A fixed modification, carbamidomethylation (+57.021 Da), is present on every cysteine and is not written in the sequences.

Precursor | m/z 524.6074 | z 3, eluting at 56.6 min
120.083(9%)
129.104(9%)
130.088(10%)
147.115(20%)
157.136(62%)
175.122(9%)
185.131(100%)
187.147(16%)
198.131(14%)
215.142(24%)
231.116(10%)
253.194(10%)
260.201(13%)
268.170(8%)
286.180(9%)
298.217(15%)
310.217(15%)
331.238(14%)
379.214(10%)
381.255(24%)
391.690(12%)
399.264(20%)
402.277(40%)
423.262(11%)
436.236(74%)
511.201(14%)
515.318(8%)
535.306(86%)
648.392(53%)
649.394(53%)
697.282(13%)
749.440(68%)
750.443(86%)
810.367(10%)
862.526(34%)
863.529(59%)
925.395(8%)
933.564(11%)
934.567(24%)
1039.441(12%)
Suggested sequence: EFDHWLDNIAAIK [90%]
Calculated mass: 1570.7780 Da; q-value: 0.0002; From protein: Isopentenyl-diphosphate delta-isomerase (fni, A0A291KEN9); Protein positions: 168-180; Order taken from the database: E1-I9
Fragment matches:
F immonium	120.083
y1-17	130.088
y1	147.115
y2	260.201
y3	331.238
y4	402.277
b4-18	511.201
b5-18	697.282
b6-18	810.367
b7-18	925.395
b8-18	1039.441

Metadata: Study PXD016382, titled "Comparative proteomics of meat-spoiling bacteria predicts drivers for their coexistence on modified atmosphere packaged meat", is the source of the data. Conditions of this sample: material: bacterial cells; medium: meat simulation medium; time: exponential growth phase. Digest: trypsin. The mass spectrometer used was Q Exactive HF-X, with HCD as the fragmentation method.